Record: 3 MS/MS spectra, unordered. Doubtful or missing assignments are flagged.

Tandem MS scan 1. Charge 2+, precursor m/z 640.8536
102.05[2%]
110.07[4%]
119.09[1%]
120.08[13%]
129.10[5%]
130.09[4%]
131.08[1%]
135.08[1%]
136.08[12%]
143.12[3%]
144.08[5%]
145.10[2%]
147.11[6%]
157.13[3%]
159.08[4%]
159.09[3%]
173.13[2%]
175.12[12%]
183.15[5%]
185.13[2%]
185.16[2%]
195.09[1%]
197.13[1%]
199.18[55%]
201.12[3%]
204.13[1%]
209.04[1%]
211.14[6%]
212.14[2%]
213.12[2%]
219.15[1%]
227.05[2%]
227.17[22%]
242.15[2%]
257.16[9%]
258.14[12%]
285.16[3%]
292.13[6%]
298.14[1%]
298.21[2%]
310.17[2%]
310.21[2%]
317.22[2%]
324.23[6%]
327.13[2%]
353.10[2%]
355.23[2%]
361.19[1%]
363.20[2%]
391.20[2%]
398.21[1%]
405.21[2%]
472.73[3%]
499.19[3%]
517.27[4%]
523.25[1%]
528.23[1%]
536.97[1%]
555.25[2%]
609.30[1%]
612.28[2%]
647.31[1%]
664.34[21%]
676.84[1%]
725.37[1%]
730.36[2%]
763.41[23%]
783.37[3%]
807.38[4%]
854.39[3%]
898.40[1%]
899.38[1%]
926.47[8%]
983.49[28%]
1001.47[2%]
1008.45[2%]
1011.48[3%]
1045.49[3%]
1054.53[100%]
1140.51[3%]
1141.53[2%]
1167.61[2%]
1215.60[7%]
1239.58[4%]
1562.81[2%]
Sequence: LIAGYVFNLDR
Estimated confidence: 0.99
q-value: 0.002
Peaks accounted for: 120.08 [Imm-F]; 136.08 [Imm-Y]; 157.13 [int(IA-CO)]; 175.12 [y1]; 185.13 [int(IA)]; 199.18 [a2]; 227.17 [b2]; 242.15 [int(IAG)]; 292.13 [int(AGY)]; 298.21 [b3]; 355.23 [b4]; 361.19 [int(VFN)]; 391.20 [int(AGYV)]; 405.21 [int(IAGY)]; 517.27 [y4]; 664.34 [y5]; 763.41 [y6]; 926.47 [y7]; 983.49 [y8]; 1054.53 [y9]; 1167.61 [y10]

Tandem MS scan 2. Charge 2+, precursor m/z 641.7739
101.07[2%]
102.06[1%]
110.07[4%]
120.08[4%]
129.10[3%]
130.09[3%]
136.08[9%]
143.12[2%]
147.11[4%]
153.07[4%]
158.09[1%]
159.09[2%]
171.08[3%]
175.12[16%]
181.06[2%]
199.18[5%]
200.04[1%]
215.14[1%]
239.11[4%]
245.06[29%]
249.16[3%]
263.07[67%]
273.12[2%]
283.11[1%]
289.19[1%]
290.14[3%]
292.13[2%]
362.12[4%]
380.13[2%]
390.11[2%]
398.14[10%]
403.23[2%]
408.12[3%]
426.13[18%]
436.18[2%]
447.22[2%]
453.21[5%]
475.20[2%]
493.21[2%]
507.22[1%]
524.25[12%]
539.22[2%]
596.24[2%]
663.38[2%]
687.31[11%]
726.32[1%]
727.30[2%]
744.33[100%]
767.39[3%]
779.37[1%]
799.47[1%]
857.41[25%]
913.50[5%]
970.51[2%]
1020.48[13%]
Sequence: (+27.99)-SM(+15.99)YIGYAYDR
Estimated confidence: 0.80
Also possible: S(+27.99)M(+15.99)YIGYAYDR 0.10
Too few site-determining ions to place the modification firmly.
Peaks accounted for (top candidate): 136.08 [Imm-Y]; 158.09 [y1-NH3]; 175.12 [y1]; 245.06 [b2-H2O]; 263.07 [b2]; 273.12 [y2-NH3]; 290.14 [y2]; 292.13 [int(GYA)]; 398.14 [a3]; 408.12 [b3-H2O]; 426.13 [b3]; 436.18 [y3-NH3]; 453.21 [y3]; 507.22 [y4-NH3]; 524.25 [y4]; 539.22 [b4]; 596.24 [b5]; 687.31 [y5]; 726.32 [y6-H2O]; 727.30 [y6-NH3]; 744.33 [y6]; 857.41 [y7]; 1020.48 [y8]

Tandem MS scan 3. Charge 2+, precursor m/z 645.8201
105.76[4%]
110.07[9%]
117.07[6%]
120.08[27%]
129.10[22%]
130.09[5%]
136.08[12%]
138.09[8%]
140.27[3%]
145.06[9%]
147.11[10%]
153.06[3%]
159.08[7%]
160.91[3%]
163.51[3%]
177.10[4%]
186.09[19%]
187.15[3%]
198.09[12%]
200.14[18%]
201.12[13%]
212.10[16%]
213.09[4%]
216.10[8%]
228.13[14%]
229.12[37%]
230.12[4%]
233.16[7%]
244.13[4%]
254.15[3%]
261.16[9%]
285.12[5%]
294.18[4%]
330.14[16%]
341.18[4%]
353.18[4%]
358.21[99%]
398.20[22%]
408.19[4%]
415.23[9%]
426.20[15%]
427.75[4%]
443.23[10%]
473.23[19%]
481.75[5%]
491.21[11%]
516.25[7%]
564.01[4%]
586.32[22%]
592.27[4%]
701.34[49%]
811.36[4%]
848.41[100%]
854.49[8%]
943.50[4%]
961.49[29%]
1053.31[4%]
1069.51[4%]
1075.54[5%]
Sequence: GSANIFN(+0.98)LDPNK
Estimated confidence: 0.99
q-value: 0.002
Peaks accounted for: 117.07 [a2]; 120.08 [Imm-F]; 129.10 [y1-H2O]; 130.09 [y1-NH3]; 145.06 [b2]; 147.11 [y1]; 159.08 [int(SA)]; 186.09 [int(AN)]; 198.09 [b3-H2O]; 200.14 [int(NI-CO)]; 201.12 [int(N(+0.98)L-CO)]; 212.10 [int(PN)]; 213.09 [int(DP)]; 216.10 [b3]; 228.13 [int(NI)]; 229.12 [int(N(+0.98)L)]; 244.13 [y2-NH3]; 261.16 [y2]; 330.14 [b4]; 341.18 [y3-NH3]; 358.21 [y3]; 415.23 [a5]; 426.20 [b5-NH3]; 443.23 [b5]; 473.23 [y4]; 491.21 [int(FN(+0.98)LD)]; 586.32 [y5]; 701.34 [y6]; 848.41 [y7]; 961.49 [y8]; 1075.54 [y9]

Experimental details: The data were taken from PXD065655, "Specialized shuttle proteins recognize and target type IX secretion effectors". Material from Flavobacterium johnsoniae was analysed. Proteolysis was carried out with trypsin. The peptides were measured on Q Exactive Plus. The software merged each recognised isotope cluster into one peak at charge 1.